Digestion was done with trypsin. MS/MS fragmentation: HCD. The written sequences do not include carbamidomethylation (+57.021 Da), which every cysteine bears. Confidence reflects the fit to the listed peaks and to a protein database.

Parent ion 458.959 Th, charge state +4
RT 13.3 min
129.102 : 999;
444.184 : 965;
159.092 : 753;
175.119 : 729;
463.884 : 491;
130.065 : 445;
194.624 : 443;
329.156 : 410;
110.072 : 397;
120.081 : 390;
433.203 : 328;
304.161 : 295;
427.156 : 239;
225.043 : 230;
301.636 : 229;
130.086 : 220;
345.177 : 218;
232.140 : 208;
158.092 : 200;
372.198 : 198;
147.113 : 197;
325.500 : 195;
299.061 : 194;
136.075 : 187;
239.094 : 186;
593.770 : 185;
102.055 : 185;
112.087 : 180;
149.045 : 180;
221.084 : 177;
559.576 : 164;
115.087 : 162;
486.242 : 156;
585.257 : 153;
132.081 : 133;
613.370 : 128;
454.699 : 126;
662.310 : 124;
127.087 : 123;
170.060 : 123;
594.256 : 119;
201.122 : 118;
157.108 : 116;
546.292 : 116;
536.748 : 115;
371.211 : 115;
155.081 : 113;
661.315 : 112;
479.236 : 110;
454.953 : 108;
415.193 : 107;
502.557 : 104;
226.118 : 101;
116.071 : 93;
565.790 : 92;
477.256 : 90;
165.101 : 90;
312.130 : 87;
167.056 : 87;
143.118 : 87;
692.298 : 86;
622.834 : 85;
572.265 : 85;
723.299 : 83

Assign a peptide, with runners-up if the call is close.
1. RGDDWNDREWDRGR (prob. 0.99)

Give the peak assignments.
imm E 102.055 | imm R-NH3 112.087 | y3+++ 130.086 | y1-H2O 157.108 | y1-NH3 158.092 | imm W 159.092 | y1 175.119 | y3++ 194.624 | y2 232.140 | b3-NH3 312.130 | y7+++ 325.500 | b3 329.156 | y5++ 345.177 | y3-NH3 371.211 | b4-NH3 427.156 | b4 444.184 | prec-NH3++++ 454.699 | prec-NH3++++ M+1 454.953 | y10+++ 463.884 | y7-NH3++ 479.236 | y4-NH3 486.242 | y8-NH3++ 536.748 | y13+++ 559.576 | y9-NH3++ 593.770 | b11++ 723.299

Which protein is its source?
Serrate RNA effector molecule homolog (SRRT, Q9BXP5), residues 34 to 47.

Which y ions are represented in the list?
y1, y2, y3, y5, y7, y10 and y13.